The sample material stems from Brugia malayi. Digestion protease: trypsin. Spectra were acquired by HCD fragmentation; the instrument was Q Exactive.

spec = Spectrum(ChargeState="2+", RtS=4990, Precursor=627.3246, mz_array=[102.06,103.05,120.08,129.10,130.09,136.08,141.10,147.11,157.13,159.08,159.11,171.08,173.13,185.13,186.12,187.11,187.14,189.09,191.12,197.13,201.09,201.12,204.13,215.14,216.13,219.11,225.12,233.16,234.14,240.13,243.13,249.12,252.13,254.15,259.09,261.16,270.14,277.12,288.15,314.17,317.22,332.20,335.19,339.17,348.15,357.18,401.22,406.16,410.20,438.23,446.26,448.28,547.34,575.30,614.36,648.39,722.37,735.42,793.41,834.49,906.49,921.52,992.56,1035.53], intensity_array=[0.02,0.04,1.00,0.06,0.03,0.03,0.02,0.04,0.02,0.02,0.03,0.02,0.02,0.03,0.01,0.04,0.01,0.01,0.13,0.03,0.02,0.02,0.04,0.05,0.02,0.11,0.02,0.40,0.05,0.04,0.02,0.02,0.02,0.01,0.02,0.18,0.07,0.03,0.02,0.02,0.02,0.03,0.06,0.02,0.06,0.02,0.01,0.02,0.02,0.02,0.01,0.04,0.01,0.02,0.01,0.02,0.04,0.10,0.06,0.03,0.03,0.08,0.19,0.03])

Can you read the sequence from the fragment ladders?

Neutral precursor mass: 1252.635 Da, from m/z 627.3246 at charge 2+.

The y ions, taken from the C-terminus, build up from water plus a proton (19.018):
y1 147.11: +128.09 = K
y2 204.13: +57.02 = G
y3 317.22: +113.09 = L/I
y4 446.26: +129.04 = E
y5 575.30: +129.04 = E
y6 722.37: +147.07 = F
y7 793.41: +71.04 = A
y8 906.49: +113.08 = L/I
y9 1035.53: +129.04 = E
Last y ion to MH+: 218.11 = tentatively A + F, order unknown

The b series is read from the N-terminus and starts from a proton (1.007):
b2 219.11: +218.10 = tentatively A + F, order unknown
b3 348.15: +129.04 = E

Putting the steps together: (218.10 Da)ELAFEELGK. This is not a full sequence. L stands for leucine or isoleucine, which have the same mass.

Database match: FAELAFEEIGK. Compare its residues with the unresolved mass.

218.10 Da is FA, whose residues add up to 218.106.
Total: 1252.634 Da calculated, 1252.635 Da from the precursor.

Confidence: 99%
Annotated peaks: y1+ = 147.11, y2+ = 204.13, y3+ = 317.22, y4+ = 446.26, y5+ = 575.30, y5++ = 288.15, y6+ = 722.37, y7+ = 793.41, y8+ = 906.49, y9+ = 1035.53, b2+ = 219.11, b3+ = 348.15, y1-H2O+ = 129.10, y1-NH3+ = 130.09, y2-H2O+ = 186.12, y2-NH3+ = 187.11, a2+ = 191.12, int LA-CO = 157.13, int LA = 185.13, int AE = 201.09, int EL-CO = 215.14, int EL-H2O = 225.12, int EL = 243.13, int FE-CO = 249.12, int EE = 259.09, int FE = 277.12, int AEL = 314.17, int FEE = 406.16, E immonium = 102.06, F immonium = 120.08
Probably mixed in: FLASVSTVLTSK, charge 2, m/z 626.86; its peaks: y2+ = 234.14, b2+ = 261.16, b3+ = 332.20, y3+ = 335.19, y4+ = 448.28, y5+ = 547.34, y6+ = 648.39, y7+ = 735.42, y8+ = 834.49, y9+ = 921.52, y10+ = 992.56